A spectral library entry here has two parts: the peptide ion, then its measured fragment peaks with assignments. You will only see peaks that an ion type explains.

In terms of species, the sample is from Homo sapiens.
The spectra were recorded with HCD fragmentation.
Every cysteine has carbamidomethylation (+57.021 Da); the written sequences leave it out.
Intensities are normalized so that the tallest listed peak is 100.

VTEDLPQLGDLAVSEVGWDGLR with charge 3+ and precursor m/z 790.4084
101.071	6	imm Q
102.055	4	imm E
112.087	5	imm R-NH3
173.129	7	a2
175.119	11	y1
183.114	5	b2-H2O
198.125	5	internal PQ-CO
201.124	12	b2
226.118	25	internal PQ
229.118	7	internal DL
286.139	8	internal LGD
316.150	6	internal VSE
345.225	35	y3
346.126	6	internal TED
445.193	11	b4
460.253	5	y4
511.252	33	internal PQLGD
530.284	6	a5
540.264	9	b5-H2O
558.277	24	b5
624.334	6	internal PQLGDL
646.333	20	y5
703.352	100	y6
802.421	51	y7
906.479	9	y17^2
931.469	8	y8
1018.494	68	y9
1068.510	12	b10
1117.563	29	y10
1188.588	20	y11
Certainty: firm

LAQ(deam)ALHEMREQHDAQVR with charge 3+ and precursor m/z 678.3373
102.055	5	imm E
110.072	53	imm H
157.134	46	a2
173.092	5	internal AQ(deam)-CO
175.119	27	y1
185.129	54	b2
201.087	18	internal AQ(deam)
251.153	5	internal LH
272.127	12	internal AQ(deam)A
286.178	3	a3
314.172	30	b3
357.213	4	a4
385.208	25	b4
473.285	33	y4
498.293	4	b5
569.795	4	y9^2
573.951	25	y14^3
588.319	6	y5
616.961	26	y15^3
635.312	32	y10^2
640.644	49	y16^3
672.658	15	precursor-NH3^3
699.830	47	y11^2
725.375	6	y6
759.853	15	y12-NH3^2
768.361	100	y12^2
824.901	38	y13^2
860.420	48	y14^2
916.441	6	y15-NH3^2
924.943	48	y15^2
960.463	20	y16^2
960.966	29	y16^2 iso1
Certainty: firm

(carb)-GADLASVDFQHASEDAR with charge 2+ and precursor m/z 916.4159
144.078	9	a2
172.072	12	b2
175.119	16	y1
187.072	9	internal AD
209.104	8	internal HA
246.156	77	y2
259.105	10	a3
272.161	8	internal LAS
287.099	100	b3
300.156	11	internal ADL
372.188	31	a4
400.183	54	b4
413.195	5	internal FQH
471.220	21	b5
490.229	8	y4
530.748	7	y9^2
540.244	9	b6-H2O
577.259	15	y5
588.257	11	y10^2
628.782	5	y11-H2O^2
637.795	10	y11^2
648.294	17	y6
716.831	9	y13^2
785.353	37	y7
913.409	18	y8
1060.482	36	y9
1158.489	7	y10-NH3
1175.506	54	y10
1274.575	19	y11
1361.605	56	y12
1432.643	31	y13
Certainty: firm